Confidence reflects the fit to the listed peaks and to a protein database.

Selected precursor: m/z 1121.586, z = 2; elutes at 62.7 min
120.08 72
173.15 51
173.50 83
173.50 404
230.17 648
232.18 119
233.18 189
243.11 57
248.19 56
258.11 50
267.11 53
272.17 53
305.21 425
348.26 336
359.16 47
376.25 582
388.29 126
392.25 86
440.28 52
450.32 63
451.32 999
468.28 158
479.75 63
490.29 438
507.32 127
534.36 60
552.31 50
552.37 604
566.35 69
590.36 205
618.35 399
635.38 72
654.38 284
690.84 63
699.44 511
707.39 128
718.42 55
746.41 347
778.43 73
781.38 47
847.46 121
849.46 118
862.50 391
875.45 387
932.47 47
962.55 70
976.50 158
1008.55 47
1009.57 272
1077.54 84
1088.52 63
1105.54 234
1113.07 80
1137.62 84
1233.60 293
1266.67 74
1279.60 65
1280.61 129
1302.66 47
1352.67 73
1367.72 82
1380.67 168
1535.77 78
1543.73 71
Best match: [TMTpro]-ANQQETEQFYFTK[TMTpro] 99%
Elemental formula: C89[13C]14H154N20[15N]4O31 | Theoretical neutral mass: 2241.1563 Da | Share of listed intensity explained: 68% | Cleavages seen: 12 of 12 | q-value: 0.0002 | Protein: SLIT-ROBO Rho GTPase-activating protein 2 (Srgap2, D4A208) | Precursor neutral mass: 2241.157 Da | Residues whose order the peaks leave open: none
Annotation:
451.32	y1 +K[TMTpro]
552.37	y2 +T
699.44	y3 +F
862.50	y4 +Y
1009.57	y5 +F
1137.62	y6 +Q
1266.67	y7 +E
1367.72	y8 +T
376.25	b1 +[TMTpro]-A
490.29	b2 +N
618.35	b3 +Q
746.41	b4 +Q
875.45	b5 +E
976.50	b6 +T
1105.54	b7 +E
1233.60	b8 +Q
1380.67	b9 +F
1543.73	b10 +Y
534.36	y2-H2O
1088.52	b7-NH3
348.26	a1
590.36	a3
718.42	a4
847.46	a5
1077.54	a7
1352.67	a9
1113.07	precursor-NH3^2
243.11	NQ internal
258.11	QE internal
359.16	QET internal
120.08	immonium F
305.21	cleaved tag
Probably mixed in: [TMTpro]-SVTDAALPGQSSGPFYSPR (2+, m/z 1121.08): y2 272.17, b4 707.39, b5 778.43, b6 849.46, b7 962.55, y12 1279.60

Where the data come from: organism=Rattus norvegicus. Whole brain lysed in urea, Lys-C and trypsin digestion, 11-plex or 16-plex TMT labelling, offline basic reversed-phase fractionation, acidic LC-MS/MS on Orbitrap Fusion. Conditions of this sample: material: whole brain. Digestion protease: trypsin. Fragment spectra were generated by HCD and measured on Orbitrap Fusion.